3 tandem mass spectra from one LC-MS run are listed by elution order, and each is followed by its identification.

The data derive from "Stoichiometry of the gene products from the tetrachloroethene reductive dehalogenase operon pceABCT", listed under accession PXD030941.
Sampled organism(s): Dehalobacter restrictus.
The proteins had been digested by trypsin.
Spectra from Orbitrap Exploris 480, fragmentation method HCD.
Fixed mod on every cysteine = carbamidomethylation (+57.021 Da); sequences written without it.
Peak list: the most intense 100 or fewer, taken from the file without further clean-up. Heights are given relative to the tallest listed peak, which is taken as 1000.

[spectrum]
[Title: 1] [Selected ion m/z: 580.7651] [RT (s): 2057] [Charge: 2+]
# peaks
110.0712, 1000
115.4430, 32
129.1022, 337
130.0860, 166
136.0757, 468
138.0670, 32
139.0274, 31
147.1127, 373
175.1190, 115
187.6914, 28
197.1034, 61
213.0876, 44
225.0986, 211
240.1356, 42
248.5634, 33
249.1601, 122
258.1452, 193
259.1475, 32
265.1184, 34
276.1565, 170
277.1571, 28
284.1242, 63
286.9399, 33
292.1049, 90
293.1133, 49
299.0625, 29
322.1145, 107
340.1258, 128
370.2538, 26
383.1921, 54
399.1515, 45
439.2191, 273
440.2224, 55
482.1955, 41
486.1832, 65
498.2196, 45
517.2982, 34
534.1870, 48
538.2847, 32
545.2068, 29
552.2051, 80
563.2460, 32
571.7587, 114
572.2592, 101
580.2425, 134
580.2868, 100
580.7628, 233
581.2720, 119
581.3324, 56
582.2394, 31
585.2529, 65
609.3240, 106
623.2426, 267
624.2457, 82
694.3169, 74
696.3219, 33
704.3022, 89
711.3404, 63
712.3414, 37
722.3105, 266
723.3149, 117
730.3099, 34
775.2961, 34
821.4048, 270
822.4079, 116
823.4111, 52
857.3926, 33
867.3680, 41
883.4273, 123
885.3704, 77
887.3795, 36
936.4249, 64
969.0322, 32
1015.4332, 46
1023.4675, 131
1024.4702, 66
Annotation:
147.1127 y1 +K
276.1565 y2 +E
439.2191 y3 +Y
538.2847 y4 +V
609.3240 y5 +A
821.4048 y7 +PD
936.4249 y8 +D
1023.4675 y9 +S
225.0986 b2 +HS
340.1258 b3 +D
552.2051 b5 +PD
623.2426 b6 +A
722.3105 b7 +V
885.3704 b8 +Y
129.1022 y1-H2O
130.0860 y1-NH3
258.1452 y2-H2O
322.1145 b3-H2O
704.3022 b7-H2O
867.3680 b8-H2O
197.1034 a2
694.3169 a7
571.7587 precursor-H2O++
580.7628 precursor++
213.0876 DP internal
265.1184 YE-CO internal
284.1242 PDA internal
293.1133 YE internal
383.1921 PDAV internal
399.1515 DPDA internal
110.0712 H immonium
136.0757 Y immonium
259.1475 y2-H2O isotope
277.1571 y2 isotope
440.2224 y3 isotope
572.2592 precursor-H2O++ isotope
624.2457 b6 isotope
723.3149 b7 isotope
822.4079 y7 isotope
823.4111 y7 2nd isotope
1024.4702 y9 isotope
Best candidate: HSDPDAVYEK
Est. probability: 99%
Calculated monoisotopic mass: 1159.5146 Da
Error: +0.9 ppm
Share of listed intensity explained: 77%
Bond coverage: 8 of 9
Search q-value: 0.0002
Protein match: 3-isopropylmalate dehydratase large subunit (leuC, A0A857DJJ4)
Residues: 251-260
Cleavage: one end was not made by the enzyme
Order not fixed by the main ion series: P4-D5

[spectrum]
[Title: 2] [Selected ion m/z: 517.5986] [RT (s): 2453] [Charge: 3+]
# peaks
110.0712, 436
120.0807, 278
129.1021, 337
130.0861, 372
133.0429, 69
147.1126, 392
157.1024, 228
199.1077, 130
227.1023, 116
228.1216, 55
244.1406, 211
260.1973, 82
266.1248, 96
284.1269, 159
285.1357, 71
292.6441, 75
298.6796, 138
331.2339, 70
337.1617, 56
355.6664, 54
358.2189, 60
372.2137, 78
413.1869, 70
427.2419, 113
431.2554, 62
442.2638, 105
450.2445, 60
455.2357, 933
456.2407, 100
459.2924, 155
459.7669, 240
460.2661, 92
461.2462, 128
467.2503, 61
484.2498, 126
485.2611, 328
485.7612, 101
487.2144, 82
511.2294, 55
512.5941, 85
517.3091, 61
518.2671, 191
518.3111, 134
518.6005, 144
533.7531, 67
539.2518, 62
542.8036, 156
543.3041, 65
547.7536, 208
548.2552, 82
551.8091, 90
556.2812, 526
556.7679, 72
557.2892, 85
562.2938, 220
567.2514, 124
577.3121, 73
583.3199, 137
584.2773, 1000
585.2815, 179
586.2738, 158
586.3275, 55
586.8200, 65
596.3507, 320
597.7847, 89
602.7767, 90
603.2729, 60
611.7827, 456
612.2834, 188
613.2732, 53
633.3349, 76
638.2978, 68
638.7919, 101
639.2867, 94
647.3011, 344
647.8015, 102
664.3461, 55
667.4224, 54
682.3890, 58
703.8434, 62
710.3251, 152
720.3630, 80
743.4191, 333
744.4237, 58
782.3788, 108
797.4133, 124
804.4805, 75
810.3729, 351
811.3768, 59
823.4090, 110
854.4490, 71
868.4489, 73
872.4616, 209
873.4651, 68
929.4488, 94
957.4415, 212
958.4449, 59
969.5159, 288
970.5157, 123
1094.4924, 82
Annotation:
147.1126 y1 +K
484.2498 y4 +AHE
583.3199 y5 +V
682.3890 y6 +V
797.4133 y7 +D
868.4489 y8 +A
487.2144 b4
129.1021 y1-H2O
130.0861 y1-NH3
110.0712 H immonium
Best candidate: NKEDVPADVVAHEK
Est. probability: 98%
Calculated monoisotopic mass: 1549.7736 Da
Error: +0.2 ppm
Share of listed intensity explained: 14%
Bond coverage: 7 of 13
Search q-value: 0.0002
Protein match: Elongation factor Ts (tsf, A0A857DHD2)
Residues: 111-124
Cleavage: one end was not made by the enzyme
Order not fixed by the main ion series: N1-D4, V5-P6, A11-E13

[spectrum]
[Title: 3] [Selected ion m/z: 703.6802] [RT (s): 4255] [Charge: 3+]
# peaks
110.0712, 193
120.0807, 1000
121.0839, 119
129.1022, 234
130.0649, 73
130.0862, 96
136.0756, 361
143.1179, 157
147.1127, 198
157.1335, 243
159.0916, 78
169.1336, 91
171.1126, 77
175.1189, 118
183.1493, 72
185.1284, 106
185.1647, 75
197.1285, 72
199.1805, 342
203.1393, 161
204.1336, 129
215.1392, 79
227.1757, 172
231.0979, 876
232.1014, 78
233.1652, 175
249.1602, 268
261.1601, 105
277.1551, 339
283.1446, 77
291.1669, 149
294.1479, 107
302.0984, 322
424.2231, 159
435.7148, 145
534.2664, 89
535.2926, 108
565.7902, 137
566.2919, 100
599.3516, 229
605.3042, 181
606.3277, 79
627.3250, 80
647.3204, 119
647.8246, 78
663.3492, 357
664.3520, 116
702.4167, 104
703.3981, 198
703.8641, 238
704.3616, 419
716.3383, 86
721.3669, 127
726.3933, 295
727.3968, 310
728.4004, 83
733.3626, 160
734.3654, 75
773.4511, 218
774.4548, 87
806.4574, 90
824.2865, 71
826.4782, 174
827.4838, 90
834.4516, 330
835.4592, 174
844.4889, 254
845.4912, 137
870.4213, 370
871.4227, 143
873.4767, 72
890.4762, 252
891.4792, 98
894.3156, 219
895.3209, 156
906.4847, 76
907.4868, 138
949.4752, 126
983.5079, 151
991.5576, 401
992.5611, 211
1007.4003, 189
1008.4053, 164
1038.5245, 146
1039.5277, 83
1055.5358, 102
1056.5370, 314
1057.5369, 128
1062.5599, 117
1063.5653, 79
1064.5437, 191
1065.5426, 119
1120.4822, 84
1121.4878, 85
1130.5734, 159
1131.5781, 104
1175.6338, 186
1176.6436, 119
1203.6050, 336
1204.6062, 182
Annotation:
147.1127 y1 +K
294.1479 y2 +M[+15.9949]
535.2926 y5 +GAL
606.3277 y6 +A
663.3492 y7 +G
890.4762 y10 +GGI
185.1284 b2 +AL
894.3156 b9
1007.4003 b10 +I
1120.4822 b11 +L
129.1022 y1-H2O
130.0862 y1-NH3
599.3516 y7-CH4SO
826.4782 y10-CH4SO
157.1335 a2
664.3520 y7 isotope
827.4838 y10-CH4SO isotope
891.4792 y10 isotope
895.3209 b9 isotope
1008.4053 b10 isotope
1121.4878 b11 isotope
Best candidate: ALGGEQVDAILVGGIGAGALM[+15.9949]K with an iron(III) ion in place of three protons (+52.911 Da) (unlocalised)
Est. probability: 90%
Protein match: Diguanylate cyclase (GQ588_12120, A0A857DJ63)
Residues: 57-78